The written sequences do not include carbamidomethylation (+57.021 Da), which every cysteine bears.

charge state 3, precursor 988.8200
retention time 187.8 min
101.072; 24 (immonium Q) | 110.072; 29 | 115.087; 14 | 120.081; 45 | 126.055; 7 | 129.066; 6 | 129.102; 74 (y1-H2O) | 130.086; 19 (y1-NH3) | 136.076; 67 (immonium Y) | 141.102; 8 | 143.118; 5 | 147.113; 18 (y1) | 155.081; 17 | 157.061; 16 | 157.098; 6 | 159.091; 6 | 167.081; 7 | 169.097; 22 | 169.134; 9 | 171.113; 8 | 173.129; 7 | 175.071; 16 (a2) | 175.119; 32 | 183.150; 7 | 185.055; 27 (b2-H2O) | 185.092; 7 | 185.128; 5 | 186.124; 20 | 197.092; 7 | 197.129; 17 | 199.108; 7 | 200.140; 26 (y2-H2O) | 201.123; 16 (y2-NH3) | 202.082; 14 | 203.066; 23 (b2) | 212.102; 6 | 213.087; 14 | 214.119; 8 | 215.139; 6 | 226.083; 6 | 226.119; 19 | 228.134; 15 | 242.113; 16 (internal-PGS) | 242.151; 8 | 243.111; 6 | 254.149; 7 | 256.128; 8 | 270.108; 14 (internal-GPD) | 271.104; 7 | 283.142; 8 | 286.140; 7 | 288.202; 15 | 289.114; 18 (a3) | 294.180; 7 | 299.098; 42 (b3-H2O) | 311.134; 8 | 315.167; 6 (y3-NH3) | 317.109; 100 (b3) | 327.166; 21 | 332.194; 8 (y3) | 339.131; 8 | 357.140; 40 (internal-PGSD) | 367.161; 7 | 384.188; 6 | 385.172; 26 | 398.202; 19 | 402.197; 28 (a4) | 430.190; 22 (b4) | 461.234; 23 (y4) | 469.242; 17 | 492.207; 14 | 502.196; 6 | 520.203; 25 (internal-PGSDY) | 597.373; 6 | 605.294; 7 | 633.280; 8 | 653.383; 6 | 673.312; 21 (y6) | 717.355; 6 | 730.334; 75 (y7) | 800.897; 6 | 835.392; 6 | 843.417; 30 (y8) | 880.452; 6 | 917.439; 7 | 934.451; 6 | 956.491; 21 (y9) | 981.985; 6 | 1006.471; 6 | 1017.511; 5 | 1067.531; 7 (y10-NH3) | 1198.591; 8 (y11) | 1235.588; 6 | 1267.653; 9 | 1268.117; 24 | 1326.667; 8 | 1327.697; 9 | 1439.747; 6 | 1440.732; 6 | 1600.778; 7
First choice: DSNIPGSDYINANYIKNQLLGPDENAK at M+1 (60%) / DSNIPGSDYINAN[+0.9840]YIKNQLLGPDENAK (10%) / DSNIPGSDYIN[+0.9840]ANYIKNQLLGPDENAK (10%) / DSNIPGSDYINANYIKN[+0.9840]QLLGPDENAK (5%)
From protein: Tyrosine-protein phosphatase non-receptor type 6 (PTPN6, P29350)
Residues: 293-319
Protein's organism: Homo sapiens
Observed mass: 2963.438 Da (M+1 peak)

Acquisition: Biological source: Homo sapiens. Sample details: material: peripheral blood mononuclear cells; treatment: inflammatory stimulation plus dexamethasone; extract: nuclear proteins; method: Q Exactive LC-MS/MS. The proteins underwent trypsin digestion. Fragmentation was done with HCD.